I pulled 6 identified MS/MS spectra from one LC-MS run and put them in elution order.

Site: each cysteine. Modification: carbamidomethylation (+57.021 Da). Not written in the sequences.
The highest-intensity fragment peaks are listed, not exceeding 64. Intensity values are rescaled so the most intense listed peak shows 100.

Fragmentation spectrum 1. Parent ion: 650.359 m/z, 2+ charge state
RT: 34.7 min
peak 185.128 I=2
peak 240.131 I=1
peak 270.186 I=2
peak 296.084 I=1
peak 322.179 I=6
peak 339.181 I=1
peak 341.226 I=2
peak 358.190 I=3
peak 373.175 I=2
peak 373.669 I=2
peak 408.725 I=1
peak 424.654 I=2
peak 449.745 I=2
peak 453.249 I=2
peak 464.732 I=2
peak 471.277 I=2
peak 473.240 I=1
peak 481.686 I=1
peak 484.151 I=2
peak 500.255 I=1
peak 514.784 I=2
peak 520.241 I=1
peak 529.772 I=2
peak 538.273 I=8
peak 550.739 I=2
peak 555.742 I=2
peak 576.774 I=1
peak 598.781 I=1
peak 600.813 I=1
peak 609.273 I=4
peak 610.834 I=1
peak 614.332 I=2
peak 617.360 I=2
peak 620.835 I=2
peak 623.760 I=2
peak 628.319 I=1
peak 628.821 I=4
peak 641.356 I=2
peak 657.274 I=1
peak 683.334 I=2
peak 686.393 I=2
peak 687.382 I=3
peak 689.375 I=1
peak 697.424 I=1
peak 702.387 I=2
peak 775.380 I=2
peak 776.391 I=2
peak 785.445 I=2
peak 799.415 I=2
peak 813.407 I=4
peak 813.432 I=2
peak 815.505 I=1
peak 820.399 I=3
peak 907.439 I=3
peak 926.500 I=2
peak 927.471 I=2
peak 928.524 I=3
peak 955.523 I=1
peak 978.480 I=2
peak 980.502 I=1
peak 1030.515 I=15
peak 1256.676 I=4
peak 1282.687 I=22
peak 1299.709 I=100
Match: RSQLEAQIQAR, 90%
Intensity explained: 43%
From protein: Polyadenylate-binding protein, cytoplasmic and nuclear (pab1, P31209)
Taxon: Schizosaccharomyces pombe
Residues the ladder does not order: R1-Q3, L4-E5, A6-Q7, Q9-R11
Annotation:
686.393,y6
928.524,y8
614.332,b5
813.432,b7
926.500,b8
641.356,precursor-H2O++
1299.709,precursor

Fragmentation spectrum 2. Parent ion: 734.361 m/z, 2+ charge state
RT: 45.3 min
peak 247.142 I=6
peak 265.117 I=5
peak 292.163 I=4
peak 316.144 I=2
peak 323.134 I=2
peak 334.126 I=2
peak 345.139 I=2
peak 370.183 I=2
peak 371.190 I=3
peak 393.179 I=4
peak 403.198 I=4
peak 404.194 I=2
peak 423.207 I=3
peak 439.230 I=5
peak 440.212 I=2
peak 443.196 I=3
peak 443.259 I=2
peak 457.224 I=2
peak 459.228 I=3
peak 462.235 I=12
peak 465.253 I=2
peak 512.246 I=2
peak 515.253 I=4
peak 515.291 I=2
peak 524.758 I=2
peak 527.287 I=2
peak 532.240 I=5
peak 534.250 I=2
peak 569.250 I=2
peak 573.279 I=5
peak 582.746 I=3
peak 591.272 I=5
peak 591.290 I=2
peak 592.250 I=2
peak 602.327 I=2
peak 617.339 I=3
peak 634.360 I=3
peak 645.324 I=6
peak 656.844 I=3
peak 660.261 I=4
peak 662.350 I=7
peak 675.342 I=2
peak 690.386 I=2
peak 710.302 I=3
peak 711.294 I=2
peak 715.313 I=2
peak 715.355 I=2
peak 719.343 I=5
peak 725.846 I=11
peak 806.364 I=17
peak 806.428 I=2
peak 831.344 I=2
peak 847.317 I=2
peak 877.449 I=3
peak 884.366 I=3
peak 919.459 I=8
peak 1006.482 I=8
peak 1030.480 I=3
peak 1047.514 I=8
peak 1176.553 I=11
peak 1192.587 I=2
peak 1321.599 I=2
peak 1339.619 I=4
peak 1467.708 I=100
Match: KYEQLSQEWEK, 99%
Intensity explained: 70%
From protein: Protein get1 (get1, Q9HGM2)
Taxon: Schizosaccharomyces pombe
Residues the ladder does not order: none
Annotation:
462.235,y3
591.272,y4
719.343,y5
806.364,y6
919.459,y7
1047.514,y8
1176.553,y9
1339.619,y10
292.163,b2
662.350,b5
877.449,b7
439.230,b7++
1006.482,b8
1192.587,b9
1321.599,b10
1030.480,y8-NH3
515.253,y8-H2O++
403.198,b3-H2O
532.240,b4-NH3
645.324,b5-NH3
634.360,a5
725.846,precursor-NH3++
1467.708,precursor
345.139,internal-SQE
371.190,internal-EQL

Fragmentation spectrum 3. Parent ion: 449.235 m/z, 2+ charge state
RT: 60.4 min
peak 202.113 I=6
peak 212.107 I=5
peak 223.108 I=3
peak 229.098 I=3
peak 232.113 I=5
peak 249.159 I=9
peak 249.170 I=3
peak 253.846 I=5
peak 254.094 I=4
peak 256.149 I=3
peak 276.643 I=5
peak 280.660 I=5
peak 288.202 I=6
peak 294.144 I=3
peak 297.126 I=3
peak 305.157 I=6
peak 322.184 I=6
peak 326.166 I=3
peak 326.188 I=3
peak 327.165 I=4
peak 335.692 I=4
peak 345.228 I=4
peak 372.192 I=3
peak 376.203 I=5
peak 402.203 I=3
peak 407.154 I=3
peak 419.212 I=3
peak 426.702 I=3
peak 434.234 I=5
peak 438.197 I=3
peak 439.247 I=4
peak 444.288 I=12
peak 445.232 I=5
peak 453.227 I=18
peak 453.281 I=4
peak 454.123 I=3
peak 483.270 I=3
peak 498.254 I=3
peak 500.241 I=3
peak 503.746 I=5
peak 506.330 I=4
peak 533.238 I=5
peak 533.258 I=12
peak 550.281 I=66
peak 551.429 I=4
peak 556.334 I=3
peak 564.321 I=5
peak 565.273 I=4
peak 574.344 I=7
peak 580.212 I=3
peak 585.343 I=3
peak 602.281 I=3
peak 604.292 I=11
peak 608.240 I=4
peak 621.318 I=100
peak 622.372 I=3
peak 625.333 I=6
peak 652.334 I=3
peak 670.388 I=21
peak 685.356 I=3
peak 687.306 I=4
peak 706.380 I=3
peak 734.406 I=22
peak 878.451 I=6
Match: YIAPMFR, 99%
Intensity explained: 51%
From protein: Peroxisomal membrane protein pex14 (pex14, O60065)
Taxon: Schizosaccharomyces pombe
Residues the ladder does not order: F6-R7
Annotation:
322.184,y2
453.227,y3
550.281,y4
621.318,y5
734.406,y6
305.157,y2-NH3
533.258,y4-NH3
604.292,y5-NH3
249.159,a2

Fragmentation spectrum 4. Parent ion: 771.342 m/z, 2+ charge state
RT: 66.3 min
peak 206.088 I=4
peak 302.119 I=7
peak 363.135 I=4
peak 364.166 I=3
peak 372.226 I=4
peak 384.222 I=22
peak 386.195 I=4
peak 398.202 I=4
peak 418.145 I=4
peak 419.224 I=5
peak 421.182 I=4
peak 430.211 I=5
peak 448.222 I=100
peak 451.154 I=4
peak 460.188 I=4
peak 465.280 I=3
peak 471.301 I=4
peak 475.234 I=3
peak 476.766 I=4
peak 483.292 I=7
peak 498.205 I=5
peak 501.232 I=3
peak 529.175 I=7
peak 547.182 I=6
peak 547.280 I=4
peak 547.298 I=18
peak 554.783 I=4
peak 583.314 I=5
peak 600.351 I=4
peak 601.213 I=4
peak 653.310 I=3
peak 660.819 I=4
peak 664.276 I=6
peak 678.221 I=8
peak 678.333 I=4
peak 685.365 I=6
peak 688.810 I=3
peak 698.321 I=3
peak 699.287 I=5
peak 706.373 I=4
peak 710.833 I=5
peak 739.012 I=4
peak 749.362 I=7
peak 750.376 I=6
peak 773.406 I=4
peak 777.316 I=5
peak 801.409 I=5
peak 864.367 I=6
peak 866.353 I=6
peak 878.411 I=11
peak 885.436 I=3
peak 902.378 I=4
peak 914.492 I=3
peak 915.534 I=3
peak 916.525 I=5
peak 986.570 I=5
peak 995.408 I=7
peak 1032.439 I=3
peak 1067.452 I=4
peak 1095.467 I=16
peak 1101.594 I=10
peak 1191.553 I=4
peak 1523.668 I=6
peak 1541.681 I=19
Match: FGLEGCEAMVPGM(ox)K, 90%
Intensity explained: 53%
From protein: 2-oxoglutarate dehydrogenase, mitochondrial (kgd1, O74378)
Taxon: Schizosaccharomyces pombe
Residues the ladder does not order: F1-E4, G5-C6, P11-K14
Annotation:
448.222,y4
547.298,y5
678.333,y6
749.362,y7
878.411,y8
1095.467,y10
664.276,b6
864.367,b8
995.408,b9
384.222,y4-CH4SO
430.211,y4-H2O
483.292,y5-CH4SO
688.810,y13-H2O++
1541.681,precursor
302.119,internal-PGM(ox)
460.188,internal-LEGC

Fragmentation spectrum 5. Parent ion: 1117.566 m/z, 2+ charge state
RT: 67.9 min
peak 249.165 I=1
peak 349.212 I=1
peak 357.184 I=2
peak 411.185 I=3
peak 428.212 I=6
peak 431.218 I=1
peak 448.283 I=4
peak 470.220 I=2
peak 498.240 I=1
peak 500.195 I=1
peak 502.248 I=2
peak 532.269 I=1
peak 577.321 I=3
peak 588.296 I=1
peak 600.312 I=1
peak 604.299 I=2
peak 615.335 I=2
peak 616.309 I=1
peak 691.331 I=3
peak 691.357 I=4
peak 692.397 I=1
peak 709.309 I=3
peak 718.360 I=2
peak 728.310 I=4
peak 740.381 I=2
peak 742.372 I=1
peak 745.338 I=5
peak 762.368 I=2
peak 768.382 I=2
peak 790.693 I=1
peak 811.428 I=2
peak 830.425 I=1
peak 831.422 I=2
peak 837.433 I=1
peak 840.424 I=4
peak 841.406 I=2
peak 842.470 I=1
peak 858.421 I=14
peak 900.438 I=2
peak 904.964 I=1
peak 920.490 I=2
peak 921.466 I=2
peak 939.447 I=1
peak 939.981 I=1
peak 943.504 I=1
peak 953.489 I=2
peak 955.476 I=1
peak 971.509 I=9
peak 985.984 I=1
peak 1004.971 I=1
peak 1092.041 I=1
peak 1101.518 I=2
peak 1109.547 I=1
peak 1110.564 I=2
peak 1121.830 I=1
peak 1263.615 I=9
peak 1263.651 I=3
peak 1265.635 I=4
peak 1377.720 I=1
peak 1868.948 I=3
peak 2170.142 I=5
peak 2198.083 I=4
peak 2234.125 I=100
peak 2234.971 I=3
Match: LNEASTELIM(ox)PVTQNEVTTK, 90%
Intensity explained: 68%
From protein: Tripeptidyl-peptidase 2 homolog (tpp2, Q9UT05)
Taxon: Schizosaccharomyces pombe
Residues the ladder does not order: L1-E3, S5-E7, M10-Q14, T18-K20
Annotation:
349.212,y3
448.283,y4
577.321,y5
691.357,y6
1263.615,y11
357.184,b3
428.212,b4
745.338,b7
858.421,b8
971.509,b9
411.185,b4-NH3
728.310,b7-NH3
840.424,b8-H2O
841.406,b8-NH3
953.489,b9-H2O
1101.518,b10-NH3
830.425,a8
2234.125,precursor
431.218,internal-STEL

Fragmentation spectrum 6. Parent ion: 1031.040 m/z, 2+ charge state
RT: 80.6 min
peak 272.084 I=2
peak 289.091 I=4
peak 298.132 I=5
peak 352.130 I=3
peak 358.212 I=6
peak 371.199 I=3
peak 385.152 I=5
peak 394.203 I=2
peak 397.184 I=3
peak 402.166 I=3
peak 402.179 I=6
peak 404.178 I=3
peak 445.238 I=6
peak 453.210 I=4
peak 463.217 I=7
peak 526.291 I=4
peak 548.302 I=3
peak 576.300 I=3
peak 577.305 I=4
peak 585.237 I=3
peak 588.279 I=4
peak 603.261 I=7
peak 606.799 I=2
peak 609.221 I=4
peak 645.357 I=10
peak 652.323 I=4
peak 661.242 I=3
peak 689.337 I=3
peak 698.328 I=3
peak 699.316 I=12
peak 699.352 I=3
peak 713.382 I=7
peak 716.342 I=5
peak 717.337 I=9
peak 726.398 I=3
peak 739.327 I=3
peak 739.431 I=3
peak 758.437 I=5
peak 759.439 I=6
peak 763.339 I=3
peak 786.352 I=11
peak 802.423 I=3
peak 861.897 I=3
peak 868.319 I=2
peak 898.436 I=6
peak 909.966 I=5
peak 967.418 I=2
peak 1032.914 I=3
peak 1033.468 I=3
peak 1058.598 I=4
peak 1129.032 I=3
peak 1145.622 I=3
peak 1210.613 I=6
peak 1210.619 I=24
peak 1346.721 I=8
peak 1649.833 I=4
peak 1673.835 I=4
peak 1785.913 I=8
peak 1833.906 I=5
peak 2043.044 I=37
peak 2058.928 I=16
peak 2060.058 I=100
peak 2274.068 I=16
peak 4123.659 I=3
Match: QCLSNISLSNSVISLSNPK, 99%
Intensity explained: 21%
From protein: Probable zinc transporter cis4 (cis4, Q9HGQ3)
Taxon: Schizosaccharomyces pombe
Residues the ladder does not order: Q1-C2, S4-N5, S7-L8, N10-V12, S14-L15, N17-K19
Annotation:
358.212,y3
445.238,y4
645.357,y6
758.437,y7
1058.598,y10
1145.622,y11
289.091,b2
402.179,b3
603.261,b5
716.342,b6
385.152,b3-NH3
585.237,b5-H2O
698.328,b6-H2O
699.316,b6-NH3
786.352,b7-NH3
898.436,b8-H2O

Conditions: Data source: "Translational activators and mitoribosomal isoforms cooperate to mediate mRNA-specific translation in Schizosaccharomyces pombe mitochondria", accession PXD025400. The sample was obtained from Schizosaccharomyces pombe 927. The sample: material: mitochondria; extract: anti-cMyc immunoprecipitate. enzyme=trypsin. MS used: timsTOF Pro.